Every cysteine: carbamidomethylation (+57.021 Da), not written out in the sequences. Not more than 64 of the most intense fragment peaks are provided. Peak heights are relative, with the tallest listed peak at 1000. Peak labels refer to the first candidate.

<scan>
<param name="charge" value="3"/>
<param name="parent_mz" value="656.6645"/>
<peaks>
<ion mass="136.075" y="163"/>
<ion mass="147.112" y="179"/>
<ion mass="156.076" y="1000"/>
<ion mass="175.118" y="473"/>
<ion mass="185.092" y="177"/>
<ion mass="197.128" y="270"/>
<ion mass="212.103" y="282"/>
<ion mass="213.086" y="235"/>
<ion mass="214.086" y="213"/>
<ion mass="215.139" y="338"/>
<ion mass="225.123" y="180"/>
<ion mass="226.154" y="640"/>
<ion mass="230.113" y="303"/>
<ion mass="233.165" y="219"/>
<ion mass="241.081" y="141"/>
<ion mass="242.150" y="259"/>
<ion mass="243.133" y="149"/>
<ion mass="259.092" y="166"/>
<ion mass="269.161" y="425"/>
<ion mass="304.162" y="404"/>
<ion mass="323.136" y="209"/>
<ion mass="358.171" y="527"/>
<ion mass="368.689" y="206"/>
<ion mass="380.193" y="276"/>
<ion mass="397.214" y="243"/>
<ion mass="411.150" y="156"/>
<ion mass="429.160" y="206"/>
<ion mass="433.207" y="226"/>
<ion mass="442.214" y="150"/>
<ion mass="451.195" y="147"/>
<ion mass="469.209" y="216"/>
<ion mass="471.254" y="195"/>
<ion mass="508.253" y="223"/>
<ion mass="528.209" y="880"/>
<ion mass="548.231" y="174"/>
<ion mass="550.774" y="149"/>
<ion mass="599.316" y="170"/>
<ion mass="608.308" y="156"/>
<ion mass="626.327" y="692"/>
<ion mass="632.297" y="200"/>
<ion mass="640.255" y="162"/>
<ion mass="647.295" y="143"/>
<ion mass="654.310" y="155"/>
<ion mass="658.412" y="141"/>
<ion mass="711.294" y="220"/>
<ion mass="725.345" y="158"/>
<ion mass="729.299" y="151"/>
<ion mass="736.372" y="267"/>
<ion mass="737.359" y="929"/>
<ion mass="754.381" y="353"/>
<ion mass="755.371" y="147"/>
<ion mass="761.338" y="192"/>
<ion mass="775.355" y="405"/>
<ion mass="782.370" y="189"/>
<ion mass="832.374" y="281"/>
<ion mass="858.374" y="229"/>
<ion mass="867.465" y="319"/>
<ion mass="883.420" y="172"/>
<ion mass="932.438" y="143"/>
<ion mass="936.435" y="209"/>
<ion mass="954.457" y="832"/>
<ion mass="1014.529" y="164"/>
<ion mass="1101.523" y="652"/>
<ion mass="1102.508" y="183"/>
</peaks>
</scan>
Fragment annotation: 156.076 = y1, 269.161 = y2, 397.214 = y3, 626.327 = y5, 754.381 = y6, 867.465 = y7, 1014.529 = y8, 226.154 = b2, 654.310 = b6, 725.345 = b7, 782.370 = b8, 883.420 = b9, 442.214 = b9^2, 954.457 = b10, 1101.523 = b11, 380.193 = y3-NH3, 508.253 = y4-NH3, 608.308 = y5-H2O, 736.372 = y6-H2O, 737.359 = y6-NH3, 368.689 = y6-H2O^2, 433.207 = b9-H2O^2, 936.435 = b10-H2O, 469.209 = b10-NH3^2, 185.092 = PD-CO internal, 212.103 = QT-H2O internal, 213.086 = PD internal, 230.113 = QT internal, 242.150 = IQ internal, 358.171 = QTQ internal, 429.160 = PDSE internal, 471.254 = IQTQ internal
Candidates, best first:
* PKPDSEAGTAFIQTQQLH, 0.99
Elemental formula: C86H134N24O29
Calculated monoisotopic mass: 1966.9749 Da
Mass error: -1.6 ppm
Cleavages seen: 12 of 17
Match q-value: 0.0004
Order taken from the database: P1-K2, P3-E6, T14-Q15

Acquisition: The sample under study is from Rattus norvegicus. Recorded for this sample: material: bone marrow mesenchymal stem cells (lysate); pull-down: anti-IPO7 antibody; extract: immunoprecipitate. The digest was prepared with trypsin. Recorded on Q Exactive. Processing: isotope clusters collapsed and converted to charge 1; other peaks left as measured.